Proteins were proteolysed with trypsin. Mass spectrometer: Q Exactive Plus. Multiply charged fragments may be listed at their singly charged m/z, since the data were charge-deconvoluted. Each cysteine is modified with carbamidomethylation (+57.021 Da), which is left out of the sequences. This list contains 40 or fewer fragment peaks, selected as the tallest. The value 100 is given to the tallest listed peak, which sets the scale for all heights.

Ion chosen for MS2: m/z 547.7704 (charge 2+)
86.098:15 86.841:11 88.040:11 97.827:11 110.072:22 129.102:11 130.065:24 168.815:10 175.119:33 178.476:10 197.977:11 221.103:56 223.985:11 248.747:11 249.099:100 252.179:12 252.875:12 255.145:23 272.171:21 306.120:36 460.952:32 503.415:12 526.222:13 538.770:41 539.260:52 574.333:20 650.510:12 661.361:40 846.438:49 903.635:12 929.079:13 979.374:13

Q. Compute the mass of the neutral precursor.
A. 1093.526 Da [(m/z − 1.00728) × 2].

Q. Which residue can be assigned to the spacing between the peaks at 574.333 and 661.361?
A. The residue matching the gap of 87.028 is serine (S), residue mass 87.032.

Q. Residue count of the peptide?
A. Number of residues: 10.

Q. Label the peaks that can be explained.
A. 86.098 immonium L/I, 110.072 immonium H, 175.119 y1, 221.103 a2, 249.099 b2, 306.120 b3, 538.770 precursor-H2O²⁺, 539.260 precursor-NH3²⁺, 574.333 y5, 661.361 y6, 846.438 y8

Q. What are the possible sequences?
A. [Gln->pyro-Glu]-QHGQSGLTQR [secure]

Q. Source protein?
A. Oligoribonuclease (orn, P57665), residues 64 to 73.

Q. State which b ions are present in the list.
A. b2 and b3.